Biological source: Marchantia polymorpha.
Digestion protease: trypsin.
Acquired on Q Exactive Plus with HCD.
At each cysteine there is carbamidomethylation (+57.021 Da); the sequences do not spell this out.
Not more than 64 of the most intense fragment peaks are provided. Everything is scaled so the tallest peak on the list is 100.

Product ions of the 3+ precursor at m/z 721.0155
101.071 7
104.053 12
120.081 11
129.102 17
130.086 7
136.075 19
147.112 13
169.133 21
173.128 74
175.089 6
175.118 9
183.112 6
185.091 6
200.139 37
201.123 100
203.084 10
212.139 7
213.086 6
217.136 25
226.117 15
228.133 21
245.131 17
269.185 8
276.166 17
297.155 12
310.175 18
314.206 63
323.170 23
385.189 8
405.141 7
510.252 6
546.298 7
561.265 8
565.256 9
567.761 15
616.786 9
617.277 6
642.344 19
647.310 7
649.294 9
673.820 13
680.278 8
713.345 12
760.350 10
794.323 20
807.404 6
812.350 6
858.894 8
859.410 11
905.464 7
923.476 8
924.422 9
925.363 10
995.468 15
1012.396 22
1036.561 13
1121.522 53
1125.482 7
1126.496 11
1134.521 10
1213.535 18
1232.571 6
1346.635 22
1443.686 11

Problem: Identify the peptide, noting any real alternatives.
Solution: SLLMASDPPQPTFEHAEYK (prob. 99%)

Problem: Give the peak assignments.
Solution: 101.071: imm Q, 104.053: imm M, 120.081: imm F, 129.102: y1-H2O, 130.086: y1-NH3, 136.075: imm Y, 147.112: y1, 173.128: a2, 175.089: int. MA-CO, 183.112: b2-H2O, 185.091: int. DP-CO, 201.123: b2, 203.084: int. MA, 213.086: int. DP, 217.136: int. LM-CO, 226.117: int. PQ, 245.131: int. LM, 310.175: y2, 314.206: b3, 323.170: int. PPQ, 405.141: int. MASD, 510.252: y4, 561.265: y9(2+), 616.786: y10-NH3(2+), 647.310: y5, 673.820: y11(2+), 713.345: y12-H2O(2+), 858.894: y15(2+), 924.422: y16(2+), 1121.522: y9, 1346.635: y11, 1443.686: y12
Probably mixed in: NLSMGMNLTNMSK (2+), giving 228.133: b2, 807.404: y7, 995.468: y9, 1126.496: y10, 1213.535: y11